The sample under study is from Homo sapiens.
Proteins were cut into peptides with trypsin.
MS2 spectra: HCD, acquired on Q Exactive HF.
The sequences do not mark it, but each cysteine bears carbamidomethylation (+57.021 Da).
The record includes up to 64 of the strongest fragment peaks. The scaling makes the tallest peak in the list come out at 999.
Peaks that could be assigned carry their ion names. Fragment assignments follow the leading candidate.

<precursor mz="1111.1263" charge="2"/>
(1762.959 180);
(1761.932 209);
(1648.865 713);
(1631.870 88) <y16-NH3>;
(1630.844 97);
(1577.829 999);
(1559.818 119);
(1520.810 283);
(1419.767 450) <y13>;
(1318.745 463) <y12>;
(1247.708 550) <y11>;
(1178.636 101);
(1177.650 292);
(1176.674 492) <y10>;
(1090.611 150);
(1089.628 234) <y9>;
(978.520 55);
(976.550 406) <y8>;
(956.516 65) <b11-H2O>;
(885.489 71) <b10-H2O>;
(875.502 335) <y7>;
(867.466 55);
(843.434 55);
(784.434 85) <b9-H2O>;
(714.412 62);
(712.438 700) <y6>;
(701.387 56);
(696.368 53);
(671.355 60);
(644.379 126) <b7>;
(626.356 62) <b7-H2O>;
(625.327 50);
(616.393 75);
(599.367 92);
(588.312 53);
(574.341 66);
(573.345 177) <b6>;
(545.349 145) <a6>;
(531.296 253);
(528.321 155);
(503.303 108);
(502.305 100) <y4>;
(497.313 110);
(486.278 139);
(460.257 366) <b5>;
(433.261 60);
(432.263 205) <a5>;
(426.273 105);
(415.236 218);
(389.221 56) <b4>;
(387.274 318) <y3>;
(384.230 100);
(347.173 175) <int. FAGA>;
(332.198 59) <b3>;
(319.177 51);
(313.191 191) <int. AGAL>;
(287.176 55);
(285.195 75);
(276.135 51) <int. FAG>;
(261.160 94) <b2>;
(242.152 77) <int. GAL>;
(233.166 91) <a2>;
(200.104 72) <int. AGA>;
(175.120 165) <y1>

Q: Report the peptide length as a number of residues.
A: 22 amino acid residues.

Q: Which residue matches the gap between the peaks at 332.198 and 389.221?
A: A residue mass of 57.021, that of glycine (G), matches the observed gap of 57.023.

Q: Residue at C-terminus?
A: R (arginine).

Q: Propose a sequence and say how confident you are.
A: LFAGALAGTTAASLTYPLDLVR
Probability: 99%
Alternative assignments: none

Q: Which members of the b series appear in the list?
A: b2, b3, b4, b5, b6 and b7.

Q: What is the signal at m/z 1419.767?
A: m/z 1419.767 is due to y13, that is, the last 13 residues (TAASLTYPLDLVR), charge 1+.